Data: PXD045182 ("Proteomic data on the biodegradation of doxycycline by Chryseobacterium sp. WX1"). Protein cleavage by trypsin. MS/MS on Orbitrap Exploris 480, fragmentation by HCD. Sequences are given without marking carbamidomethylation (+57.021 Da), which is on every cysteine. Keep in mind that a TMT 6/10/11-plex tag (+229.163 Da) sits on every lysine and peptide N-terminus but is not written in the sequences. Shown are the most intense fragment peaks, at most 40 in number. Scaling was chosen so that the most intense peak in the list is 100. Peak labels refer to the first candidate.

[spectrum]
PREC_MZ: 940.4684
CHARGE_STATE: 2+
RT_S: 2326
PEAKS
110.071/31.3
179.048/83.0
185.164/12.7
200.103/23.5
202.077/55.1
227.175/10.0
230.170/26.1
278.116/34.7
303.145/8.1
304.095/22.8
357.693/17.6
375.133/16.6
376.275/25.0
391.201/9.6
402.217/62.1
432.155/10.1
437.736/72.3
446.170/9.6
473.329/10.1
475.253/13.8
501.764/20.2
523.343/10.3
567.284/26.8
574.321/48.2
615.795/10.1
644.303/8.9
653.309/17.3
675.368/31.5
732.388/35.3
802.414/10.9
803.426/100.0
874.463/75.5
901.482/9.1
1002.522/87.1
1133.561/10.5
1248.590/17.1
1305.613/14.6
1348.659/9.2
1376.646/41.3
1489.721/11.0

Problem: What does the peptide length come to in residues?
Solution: 16 residues.

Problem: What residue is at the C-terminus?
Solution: The residue is cysteine (C).

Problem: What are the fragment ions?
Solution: 179.048 -> y1, 278.116 -> y2, 391.201 -> y3, 475.253 -> b2, 574.321 -> b3, 675.368 -> b4, 732.388 -> b5, 803.426 -> b6, 874.463 -> b7, 1002.522 -> b8, 1133.561 -> b9, 1248.590 -> b10, 1305.613 -> b11, 1376.646 -> b12, 1489.721 -> b13, 1348.659 -> a12, 200.103 -> AQ internal, 227.175 -> IL internal, 304.095 -> MDG internal, 375.133 -> QMD internal, 432.155 -> QMDG internal, 446.170 -> AQMD internal, 230.170 -> tag ion

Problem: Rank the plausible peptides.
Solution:
1. NMVTGAAQMDGAILVC [0.99]